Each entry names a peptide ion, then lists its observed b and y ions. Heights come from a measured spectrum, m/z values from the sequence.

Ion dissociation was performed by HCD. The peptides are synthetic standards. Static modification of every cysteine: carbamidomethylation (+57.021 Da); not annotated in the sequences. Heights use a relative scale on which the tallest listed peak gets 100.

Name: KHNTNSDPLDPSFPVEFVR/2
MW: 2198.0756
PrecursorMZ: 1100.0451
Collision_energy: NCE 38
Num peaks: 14
175.119 10 y1
266.161 10 b2
380.204 3 b3
421.256 6 y3
481.252 1 b4
550.298 3 y4
595.295 3 b5
746.420 11 y6
797.354 9 b7
893.488 3 y7
980.520 2 y8
1077.573 100 y9
1122.517 5 b10
1402.737 15 y12

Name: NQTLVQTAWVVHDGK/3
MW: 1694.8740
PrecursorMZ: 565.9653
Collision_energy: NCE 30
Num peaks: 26
147.113 12 y1
204.134 27 y2
243.109 67 b2
278.148 4 y5^2
319.161 24 y3
327.682 7 y6^2
344.156 13 b3
420.722 25 y7^2
456.220 67 y4
457.241 19 b4
506.764 16 y9^2
555.289 78 y5
556.309 24 b5
570.793 28 y10^2
620.328 45 y11^2
654.357 69 y6
676.870 20 y12^2
684.367 3 b6
727.394 34 y13^2
840.436 100 y7
856.452 2 b8
911.473 38 y8
1012.521 52 y9
1140.580 22 y10
1239.648 9 y11
1240.668 9 b11

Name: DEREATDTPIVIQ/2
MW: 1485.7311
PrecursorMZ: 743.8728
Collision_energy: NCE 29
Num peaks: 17
147.076 100 y1
260.160 93 y2
359.229 8 y3
401.178 1 b3
459.694 12 b8^2
508.220 39 b9^2
564.762 20 b10^2
569.366 9 y5
601.258 3 b5
614.296 12 b11^2
670.838 1 b12^2
702.305 3 b6
817.332 19 b7
918.380 31 b8
1128.517 51 b10
1227.585 65 b11
1340.669 20 b12

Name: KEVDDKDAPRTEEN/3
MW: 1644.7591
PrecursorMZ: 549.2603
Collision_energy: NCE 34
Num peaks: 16
133.061 92 y1
357.213 13 b3
373.177 13 y6^2
415.698 21 b7^2
451.217 17 b8^2
472.240 43 b4
587.267 29 b5
587.770 28 y10^2
692.839 48 b12^2
694.818 29 y12^2
745.348 100 y6
757.360 81 b13^2
759.339 45 y13^2
816.385 60 y7
830.389 12 b7
931.412 49 y8

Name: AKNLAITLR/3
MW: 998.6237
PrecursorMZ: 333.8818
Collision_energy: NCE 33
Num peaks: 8
175.119 92 y1
200.139 40 b2
288.203 32 y2
314.182 20 b3
389.251 100 y3
427.266 19 b4
498.303 13 b5
502.335 61 y4

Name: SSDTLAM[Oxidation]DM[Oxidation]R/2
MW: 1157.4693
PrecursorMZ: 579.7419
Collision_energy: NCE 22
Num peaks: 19
175.071 10 b2
175.119 3 y1
290.098 11 b3
322.154 9 y2
384.673 3 y6^2
391.146 26 b4
435.196 7 y7^2
437.181 11 y3
492.710 22 y8^2
504.230 27 b5
536.226 5 y9^2
575.267 10 b6
584.217 31 y4
655.254 100 y5
722.303 4 b7
768.338 30 y6
837.329 3 b8
869.386 15 y7
984.412 13 y8

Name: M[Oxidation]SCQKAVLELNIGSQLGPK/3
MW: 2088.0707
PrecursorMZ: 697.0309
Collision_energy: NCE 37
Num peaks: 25
147.113 22 y1
235.075 5 b2
244.166 27 y2
301.187 50 y3
326.133 5 b5^2
361.652 8 b6^2
395.105 10 b3
411.186 5 b7^2
414.271 26 y4
467.728 9 b8^2
523.164 8 b4
532.249 9 b9^2
542.330 6 y5
629.362 15 y6
651.259 7 b5
686.383 100 y7
722.296 30 b6
799.467 33 y8
821.364 34 b7
913.510 27 y9
923.464 4 b17^2
934.448 12 b8
1026.594 8 y10
1063.491 17 b9
1155.637 5 y11

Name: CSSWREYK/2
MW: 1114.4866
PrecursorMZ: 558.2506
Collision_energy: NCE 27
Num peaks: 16
147.113 36 y1
248.070 27 b2
310.176 82 y2
335.102 10 b3
403.666 7 b6^2
434.719 9 y6^2
439.219 5 y3
478.235 13 y7^2
485.198 9 b7^2
595.320 13 y4
677.282 8 b5
781.399 22 y5
806.325 100 b6
868.431 57 y6
955.463 24 y7
969.388 49 b7

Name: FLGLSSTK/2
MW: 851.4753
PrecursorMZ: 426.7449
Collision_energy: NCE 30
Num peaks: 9
147.113 3 y1
248.160 7 y2
261.160 9 b2
318.181 3 b3
335.193 7 y3
422.225 12 y4
535.309 4 y5
592.330 100 y6
705.414 19 y7